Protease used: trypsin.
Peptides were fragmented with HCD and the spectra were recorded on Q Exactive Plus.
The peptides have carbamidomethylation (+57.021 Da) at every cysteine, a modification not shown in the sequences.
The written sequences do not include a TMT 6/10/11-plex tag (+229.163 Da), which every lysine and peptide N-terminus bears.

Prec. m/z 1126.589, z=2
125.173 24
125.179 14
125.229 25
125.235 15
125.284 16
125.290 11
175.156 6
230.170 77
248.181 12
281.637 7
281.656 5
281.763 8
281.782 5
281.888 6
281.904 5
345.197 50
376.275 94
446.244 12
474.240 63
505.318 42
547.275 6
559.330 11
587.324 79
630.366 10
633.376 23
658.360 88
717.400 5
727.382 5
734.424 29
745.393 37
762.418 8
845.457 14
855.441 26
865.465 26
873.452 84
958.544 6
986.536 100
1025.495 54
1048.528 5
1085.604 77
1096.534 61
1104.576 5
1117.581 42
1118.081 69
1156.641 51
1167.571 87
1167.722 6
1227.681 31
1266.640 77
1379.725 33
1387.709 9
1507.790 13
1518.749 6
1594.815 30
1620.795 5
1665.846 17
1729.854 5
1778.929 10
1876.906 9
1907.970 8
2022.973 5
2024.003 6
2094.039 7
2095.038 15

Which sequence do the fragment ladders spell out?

The precursor, m/z 1126.589 with charge state 2+, has neutral mass 2251.163 Da.

With water plus a proton (19.018) as the starting point, the y ladder from the C-terminus reads:
y1 376.275: +357.257 = K(+229.16)
y2 505.318: +129.043 = E
y3 633.376: +128.058 = Q
y4 734.424: +101.048 = T
y5 865.465: +131.041 = M
y6 1025.495: +160.030 = C(+57.02)
y7 1096.534: +71.039 = A
y8 1167.571: +71.037 = A
y9 1266.640: +99.069 = V
y10 1379.725: +113.085 = L/I
y11 1507.790: +128.065 = Q
y12 1594.815: +87.025 = S
y13 1665.846: +71.031 = A
y14 1778.929: +113.083 = L/I
y15 1907.970: +129.041 = E
End of the y ladder to MH+: 344.20 = D with the terminal +229.16

Start at 1.007 (a proton) and follow the b series from the N-terminus:
b1 345.197: +344.190 = D with the terminal +229.16
b2 474.240: +129.043 = E
b3 587.324: +113.084 = L/I
b4 658.360: +71.036 = A
b5 745.393: +87.033 = S
b6 873.452: +128.059 = Q
b7 986.536: +113.084 = L/I
b8 1085.604: +99.068 = V
b9 1156.641: +71.037 = A
b10 1227.681: +71.040 = A
b11 1387.709: +160.028 = C(+57.02)
b12 1518.749: +131.040 = M
b? 1876.906: +358.157 = a gap of unknown composition
From the final b ion to the full peptide (MH+, water subtracted): 357.25 = K(+229.16)

Matched to DELASQIVAACMTQEK, 2251.159 Da calc. Note that the steps do not separate L from I.

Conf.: near certain
Ions assigned: 230.170 (intact tag), 345.197 (b1), 376.275 (y1), 446.244 (a2), 474.240 (b2), 505.318 (y2), 559.330 (a3), 587.324 (b3), 630.366 (a4), 633.376 (y3), 658.360 (b4), 717.400 (y4-NH3), 727.382 (b5-H2O), 734.424 (y4), 745.393 (b5), 845.457 (a6), 855.441 (b6-H2O), 865.465 (y5), 873.452 (b6), 958.544 (a7), 986.536 (b7), 1025.495 (y6), 1085.604 (b8), 1096.534 (y7), 1117.581 (precursor-H2O++), 1118.081 (precursor-NH3++), 1156.641 (b9), 1167.571 (y8), 1227.681 (b10), 1266.640 (y9), 1379.725 (y10), 1387.709 (b11), 1507.790 (y11), 1518.749 (b12), 1594.815 (y12), 1665.846 (y13), 1729.854 (b14-H2O), 1778.929 (y14), 1876.906 (b15), 1907.970 (y15)